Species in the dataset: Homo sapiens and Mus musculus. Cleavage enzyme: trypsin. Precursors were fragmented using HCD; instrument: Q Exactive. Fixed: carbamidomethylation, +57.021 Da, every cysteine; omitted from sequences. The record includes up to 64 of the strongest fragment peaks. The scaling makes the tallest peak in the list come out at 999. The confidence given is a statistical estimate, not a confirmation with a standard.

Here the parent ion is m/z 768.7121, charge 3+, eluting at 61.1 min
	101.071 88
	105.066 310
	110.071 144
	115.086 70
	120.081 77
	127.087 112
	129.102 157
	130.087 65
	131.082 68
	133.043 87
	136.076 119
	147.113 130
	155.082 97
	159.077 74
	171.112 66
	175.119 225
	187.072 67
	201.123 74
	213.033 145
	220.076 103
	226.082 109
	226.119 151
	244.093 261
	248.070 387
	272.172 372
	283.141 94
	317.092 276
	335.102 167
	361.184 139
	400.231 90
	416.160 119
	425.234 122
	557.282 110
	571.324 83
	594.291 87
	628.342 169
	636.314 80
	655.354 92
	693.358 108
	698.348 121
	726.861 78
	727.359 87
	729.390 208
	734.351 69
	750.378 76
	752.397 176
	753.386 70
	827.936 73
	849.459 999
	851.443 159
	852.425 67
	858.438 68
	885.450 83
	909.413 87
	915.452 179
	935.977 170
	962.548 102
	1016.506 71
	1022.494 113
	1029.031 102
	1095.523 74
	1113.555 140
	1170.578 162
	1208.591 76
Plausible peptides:
* SCSVTDAVAEQGHLPPPSAPAGR, probable
Modified residues: only the fixed ones; Elemental formula: C96H154N30O34S; Intensity explained: 40%; Bonds covered: 10 of 22; Protein match: E3 ubiquitin-protein ligase NEDD4-like (NEDD4L, Q96PU5); Position in protein: 340-362; Observed mass: 2303.114 Da; Order taken from the database: S1-C2, A7-H13, P17-A19, P20-G22
Fragment annotation:
y9+: 849.459
b2+: 248.070
b3-H2O+: 317.092
y1+: 175.119
y19++: 935.977
b3+: 335.102
internal-PAG: 226.119
Imm-H: 110.071
y9++: 425.234
b4-H2O+: 416.160
a2+: 220.076
y10+: 962.548
y21++: 1029.031
y7+: 655.354
y4+: 400.231
Imm-Q: 101.071
Imm-C(cam): 133.043
y18++: 885.450
y17++: 827.936